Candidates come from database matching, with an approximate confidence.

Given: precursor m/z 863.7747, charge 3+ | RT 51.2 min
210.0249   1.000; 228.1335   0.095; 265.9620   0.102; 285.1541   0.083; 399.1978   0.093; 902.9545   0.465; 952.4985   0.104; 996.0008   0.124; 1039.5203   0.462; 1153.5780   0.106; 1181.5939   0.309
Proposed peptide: (+43.01)-AIGGGLSSVGGGSSTIKYTTTSSSSRK (35%)
Measured neutral mass: 2588.302 Da
What each peak is:
210.0249   1.000 (?); 228.1335   0.095 (b2); 265.9620   0.102 (?); 285.1541   0.083 (b3); 399.1978   0.093 (b5); 902.9545   0.465 (y18++); 952.4985   0.104 (?); 996.0008   0.124 (y20++); 1039.5203   0.462 (y21++); 1153.5780   0.106 (?); 1181.5939   0.309 (y25++)

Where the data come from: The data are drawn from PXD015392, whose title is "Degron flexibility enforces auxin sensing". Sample from Arabidopsis thaliana. In vitro reconstitution of auxin-triggered, SCF-TIR1-dependent ubiquitylation of the Arabidopsis AUX/IAA proteins IAA7 and IAA12, analysed by LC-MS to map ubiquitylated lysines. Related experiments use DSBU crosslinking mass spectrometry of TIR1-AUX/IAA complexes with and without auxin. The sample was digested using trypsin. Run on Q Exactive Plus.